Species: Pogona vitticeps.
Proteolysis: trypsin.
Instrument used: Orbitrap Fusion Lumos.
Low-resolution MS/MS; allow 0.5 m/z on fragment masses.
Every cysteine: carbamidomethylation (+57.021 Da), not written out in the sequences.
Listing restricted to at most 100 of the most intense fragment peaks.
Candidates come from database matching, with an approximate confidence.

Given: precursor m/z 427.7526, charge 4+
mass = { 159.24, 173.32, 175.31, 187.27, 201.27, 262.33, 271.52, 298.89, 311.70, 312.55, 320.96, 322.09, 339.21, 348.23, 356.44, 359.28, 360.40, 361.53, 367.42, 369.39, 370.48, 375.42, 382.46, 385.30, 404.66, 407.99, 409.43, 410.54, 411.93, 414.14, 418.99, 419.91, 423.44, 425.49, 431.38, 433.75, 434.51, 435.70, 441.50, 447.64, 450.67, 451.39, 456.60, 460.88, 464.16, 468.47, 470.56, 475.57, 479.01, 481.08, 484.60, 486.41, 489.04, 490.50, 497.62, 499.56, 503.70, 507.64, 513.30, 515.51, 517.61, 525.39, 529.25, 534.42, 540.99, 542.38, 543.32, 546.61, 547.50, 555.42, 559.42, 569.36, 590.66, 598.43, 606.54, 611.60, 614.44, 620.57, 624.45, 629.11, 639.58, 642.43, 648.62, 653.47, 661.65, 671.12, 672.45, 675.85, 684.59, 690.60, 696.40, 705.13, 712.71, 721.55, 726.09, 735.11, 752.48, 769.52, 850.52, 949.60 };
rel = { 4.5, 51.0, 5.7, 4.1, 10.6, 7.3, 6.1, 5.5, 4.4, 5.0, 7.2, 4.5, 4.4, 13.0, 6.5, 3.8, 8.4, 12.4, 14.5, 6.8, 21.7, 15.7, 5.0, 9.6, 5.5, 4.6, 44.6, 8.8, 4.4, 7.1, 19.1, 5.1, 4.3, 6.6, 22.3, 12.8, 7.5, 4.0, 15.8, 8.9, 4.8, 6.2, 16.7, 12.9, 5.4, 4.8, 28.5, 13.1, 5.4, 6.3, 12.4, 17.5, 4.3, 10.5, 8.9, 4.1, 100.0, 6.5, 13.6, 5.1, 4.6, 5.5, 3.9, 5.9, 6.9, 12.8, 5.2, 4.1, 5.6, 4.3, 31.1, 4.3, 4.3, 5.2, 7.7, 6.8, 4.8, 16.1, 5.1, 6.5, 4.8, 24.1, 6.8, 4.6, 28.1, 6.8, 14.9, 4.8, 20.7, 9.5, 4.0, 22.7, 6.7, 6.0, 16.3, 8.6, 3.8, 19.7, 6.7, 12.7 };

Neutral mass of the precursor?
It is 1706.981 Da, since (m/z − 1.00728) × 4 gives that value.

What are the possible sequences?
  SIVSPRTTPPLQAKGR [99%]

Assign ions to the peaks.
503.70 [y14 3+]; 173.32 [a2]; 559.42 [y5]; 470.56 [b9 2+ or y13 3+]; 661.65 [y12 2+]; 705.13 [y13 2+]; 431.38 [y4]; 769.52 [y7]; 441.50 [y12 3+]; 672.45 [y6]; 542.38 [y5-NH3]; 433.75 [y8 2+]; 484.60 [y9 2+]; 201.27 [b2]; 385.30 [y7 2+]; 360.40 [y3]; 175.31 [y1]; 543.32 [y5-NH3 isotope]

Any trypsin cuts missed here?
2, on the C-terminal side of R6 and K14.

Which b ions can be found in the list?
b2.